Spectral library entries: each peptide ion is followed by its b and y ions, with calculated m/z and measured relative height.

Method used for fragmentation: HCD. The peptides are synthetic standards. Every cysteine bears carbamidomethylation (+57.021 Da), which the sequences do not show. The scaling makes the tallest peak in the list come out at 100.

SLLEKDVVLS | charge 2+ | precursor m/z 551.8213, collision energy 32
106.050(27) "y(1)"
201.123(48) "b(2)"
219.134(56) "y(2)"
314.207(11) "b(3)"
393.224(3) "b(7)++"
442.758(2) "b(8)++"
443.250(11) "b(4)"
660.393(6) "y(6)"
686.372(31) "b(6)"
785.440(95) "b(7)"
789.435(9) "y(7)"
884.509(100) "b(8)"
902.519(17) "y(8)"
997.593(5) "b(9)"

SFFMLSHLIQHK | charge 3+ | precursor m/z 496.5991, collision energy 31
147.113(9) "y(1)"
235.108(25) "b(2)"
284.172(11) "y(2)"
382.176(5) "b(3)"
388.232(9) "y(6)++"
412.230(6) "y(3)"
431.748(14) "y(7)++"
488.290(27) "y(8)++"
525.314(11) "y(4)"
553.811(35) "y(9)++"
627.345(100) "y(10)++"
638.398(13) "y(5)"
700.879(2) "y(11)++"
775.457(13) "y(6)"
862.489(21) "y(7)"
975.573(15) "y(8)"
1106.614(2) "y(9)"

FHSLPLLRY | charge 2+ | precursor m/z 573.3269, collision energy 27
182.081(2) "y(1)"
285.135(74) "b(2)"
338.182(3) "y(2)"
372.167(15) "b(3)"
482.790(4) "b(8)++"
485.251(6) "b(4)"
499.793(37) "y(8)++"
661.403(43) "y(5)"
774.487(18) "y(6)"
861.519(100) "y(7)"

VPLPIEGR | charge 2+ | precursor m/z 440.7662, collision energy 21
197.128(34) "b(2)"
232.140(4) "y(2)"
286.164(19) "y(5)++"
310.213(28) "b(3)"
342.706(20) "y(6)++"
361.183(1) "y(3)"
391.232(97) "y(7)++"
474.267(3) "y(4)"
571.320(100) "y(5)"
649.392(1) "b(6)"
684.404(24) "y(6)"
781.457(10) "y(7)"

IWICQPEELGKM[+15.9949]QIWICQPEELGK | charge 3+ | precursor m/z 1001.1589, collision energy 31
147.113(4) "y(1)"
204.134(12) "y(2)"
300.171(100) "b(2)"
317.218(16) "y(3)"
413.255(12) "b(3)"
446.261(10) "y(4)"
480.726(1) "y(8)++"
573.285(5) "b(4)"
575.304(5) "y(5)"
672.356(54) "y(6)"
701.344(5) "b(5)"
800.415(4) "y(7)"
815.392(3) "b(13)++"
927.439(3) "b(7)"
960.445(25) "y(8)"
973.497(2) "y(16)++"
1056.482(4) "b(8)"
1073.530(15) "y(9)"
1101.531(1) "b(17)++"
1151.066(5) "y(19)++"
1259.609(20) "y(10)"
1295.111(2) "y(21)++"
1351.653(2) "y(22)++"
1372.693(3) "y(11)"
1500.752(2) "y(12)"
1501.718(3) "b(12)"
1629.776(2) "b(13)"
1832.903(1) "y(15)"